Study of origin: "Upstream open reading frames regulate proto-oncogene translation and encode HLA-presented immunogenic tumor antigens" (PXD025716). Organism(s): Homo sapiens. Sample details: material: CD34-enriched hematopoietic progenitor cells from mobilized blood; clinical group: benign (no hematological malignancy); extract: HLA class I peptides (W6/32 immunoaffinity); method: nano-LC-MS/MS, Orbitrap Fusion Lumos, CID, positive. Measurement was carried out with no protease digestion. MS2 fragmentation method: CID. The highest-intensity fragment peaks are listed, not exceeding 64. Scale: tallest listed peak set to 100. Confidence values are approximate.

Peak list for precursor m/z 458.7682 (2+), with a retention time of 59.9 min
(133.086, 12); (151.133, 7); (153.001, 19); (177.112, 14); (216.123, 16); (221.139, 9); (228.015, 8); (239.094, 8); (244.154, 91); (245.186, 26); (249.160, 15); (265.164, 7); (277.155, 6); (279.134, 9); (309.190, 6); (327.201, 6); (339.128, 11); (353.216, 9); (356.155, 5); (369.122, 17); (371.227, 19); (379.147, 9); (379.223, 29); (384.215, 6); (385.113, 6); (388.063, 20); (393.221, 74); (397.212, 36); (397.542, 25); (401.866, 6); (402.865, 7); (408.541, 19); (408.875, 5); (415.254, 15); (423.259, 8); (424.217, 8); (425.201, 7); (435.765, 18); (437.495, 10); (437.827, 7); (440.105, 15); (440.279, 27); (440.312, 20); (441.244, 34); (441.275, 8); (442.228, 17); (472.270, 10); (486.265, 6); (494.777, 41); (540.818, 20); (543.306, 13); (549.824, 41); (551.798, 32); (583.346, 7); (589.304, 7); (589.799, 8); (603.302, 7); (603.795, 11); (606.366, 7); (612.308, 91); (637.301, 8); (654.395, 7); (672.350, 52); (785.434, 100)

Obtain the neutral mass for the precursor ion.
915.522 Da, which is the difference m/z − 1.00728 multiplied by 2.

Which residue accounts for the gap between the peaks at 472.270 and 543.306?
For a gap of 71.036, the match is alanine (A), with residue mass 71.037.

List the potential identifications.
#1 MRALAELL | 0.95

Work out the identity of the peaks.
y2 = 245.19 | b4 = 472.27 | b5 = 543.31 | b6 = 672.35 | b7 = 785.43 | b7^2+ = 393.22 | b7-H2O^2+ = 384.22